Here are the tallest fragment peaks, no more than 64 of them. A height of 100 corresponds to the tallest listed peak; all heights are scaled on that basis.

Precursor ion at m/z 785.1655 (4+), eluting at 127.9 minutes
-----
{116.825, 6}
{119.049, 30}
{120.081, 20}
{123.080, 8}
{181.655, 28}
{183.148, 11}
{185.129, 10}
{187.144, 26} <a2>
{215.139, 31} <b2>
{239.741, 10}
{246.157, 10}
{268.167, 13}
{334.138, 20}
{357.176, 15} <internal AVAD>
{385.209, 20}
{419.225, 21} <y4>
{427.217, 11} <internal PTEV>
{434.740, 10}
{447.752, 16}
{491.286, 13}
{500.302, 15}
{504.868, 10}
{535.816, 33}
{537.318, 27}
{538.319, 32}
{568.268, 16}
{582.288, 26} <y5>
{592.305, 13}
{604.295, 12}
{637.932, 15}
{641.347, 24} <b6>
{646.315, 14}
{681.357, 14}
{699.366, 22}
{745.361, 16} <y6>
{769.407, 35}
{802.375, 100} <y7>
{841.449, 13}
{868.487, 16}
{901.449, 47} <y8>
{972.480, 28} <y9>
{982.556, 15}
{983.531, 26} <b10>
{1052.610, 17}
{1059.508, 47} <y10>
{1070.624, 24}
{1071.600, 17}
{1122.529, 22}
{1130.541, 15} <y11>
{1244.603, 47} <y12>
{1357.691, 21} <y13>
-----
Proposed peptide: ITPTEVLSAAVADAGVATLINASAVGYYGNTK
Chance of being right: 0.90
Mods: none
Molecular formula: C139H225N35O47
Theoretical neutral mass: 3136.6292 Da
Precursor error: +1.2 ppm
Matched intensity: 45%
Species: Mycobacterium tuberculosis
Observed mass: 3136.633 Da
Residues the ladder does not order: I1-T2, P3-V6, L7-A10, V11-L19, G29-K32

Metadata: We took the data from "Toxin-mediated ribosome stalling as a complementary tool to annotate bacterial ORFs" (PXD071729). Species sampled: Mycobacterium tuberculosis H37Rv. Cleavage enzyme: trypsin. MS instrument: Orbitrap Eclipse.